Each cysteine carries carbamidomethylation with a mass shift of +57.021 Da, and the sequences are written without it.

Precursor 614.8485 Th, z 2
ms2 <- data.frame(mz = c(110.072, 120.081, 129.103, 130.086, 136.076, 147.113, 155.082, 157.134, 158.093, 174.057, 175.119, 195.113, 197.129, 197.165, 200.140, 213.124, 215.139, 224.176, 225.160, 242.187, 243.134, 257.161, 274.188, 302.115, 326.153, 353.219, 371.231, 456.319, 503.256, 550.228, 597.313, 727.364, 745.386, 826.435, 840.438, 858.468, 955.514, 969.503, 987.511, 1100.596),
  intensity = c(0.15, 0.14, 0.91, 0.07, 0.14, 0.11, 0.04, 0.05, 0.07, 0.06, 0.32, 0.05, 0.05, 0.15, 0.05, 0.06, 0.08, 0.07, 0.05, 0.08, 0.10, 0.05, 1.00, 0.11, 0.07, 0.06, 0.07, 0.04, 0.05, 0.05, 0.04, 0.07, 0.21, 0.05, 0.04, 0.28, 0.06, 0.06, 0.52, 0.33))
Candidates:
1. KLEIEINDVR: very high, 99%
Molecular formula: C53H93N15O18 | Monoisotopic mass: 1227.6823 Da | Mass error: +0.1 ppm | Share of listed intensity explained: 58% | From protein: Golgin subfamily A member 4 (LOC118262310, A0A9R0EEZ8) | Location: 1083-1092 | Measured neutral mass: 1227.682 Da | Residues whose order the peaks leave open: E5-I6, N7-D8
Fragment assignments: 274.188 -> y2, 987.511 -> y8, 1100.596 -> y9, 175.119 -> y1, 858.468 -> y7, 745.386 -> y6, 243.134 -> internal LE, 215.139 -> internal LE-28, 242.187 -> b2, 158.093 -> y1-17, 224.176 -> b2-18, 371.231 -> b3, 353.219 -> b3-18, 969.503 -> y8-18, 955.514 -> b8, 225.160 -> b2-17, 503.256 -> y4, 257.161 -> y2-17

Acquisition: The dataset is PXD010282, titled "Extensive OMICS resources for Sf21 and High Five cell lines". The study covers Spodoptera frugiperda and Trichoplusia ni. Conditions of this sample: strain: Sf21; material: cells; extract: tryptic peptides, high pH reversed-phase prefractionated; method: MaxQuant Andromeda peak list, HCD FTMS. The sample was digested using trypsin. Peaks come from MaxQuant's processed lists, in which most multiply charged fragments are given as 1+.